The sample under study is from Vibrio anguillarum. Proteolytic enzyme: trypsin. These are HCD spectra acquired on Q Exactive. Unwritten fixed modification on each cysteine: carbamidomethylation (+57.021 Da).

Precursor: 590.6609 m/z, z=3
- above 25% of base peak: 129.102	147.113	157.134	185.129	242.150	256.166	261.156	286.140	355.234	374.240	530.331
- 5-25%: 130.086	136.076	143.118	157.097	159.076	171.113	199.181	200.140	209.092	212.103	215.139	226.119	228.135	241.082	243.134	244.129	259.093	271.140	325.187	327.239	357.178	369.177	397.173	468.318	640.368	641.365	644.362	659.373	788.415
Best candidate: IAAVLGDASALEEGVLNK [near certain]
Mods: none; Monoisotopic mass: 1768.9571 Da; Precursor mass error: +2.1 ppm; Cleavages seen: 11 of 17; Neutral mass: 1768.961 Da
Identified fragments:
y1-H2O 129.10
y1-NH3 130.09
int. AV-CO 143.12
y1 147.11
int. GV 157.10
a2 157.13
int. AS 159.08
int. AV 171.11
b2 185.13
int. LN-CO 200.14
int. LE-CO 215.14
int. LN 228.14
int. EE-H2O 241.08
int. AAV 242.15
int. LE 243.13
y2-NH3 244.13
b3 256.17
int. EE 259.09
y2 261.16
int. LGD 286.14
a4 327.24
b4 355.23
int. LGDA 357.18
y3 374.24
b5 468.32
y5 530.33
b7 640.37
y6-H2O 641.37
y6 659.37
y7 788.42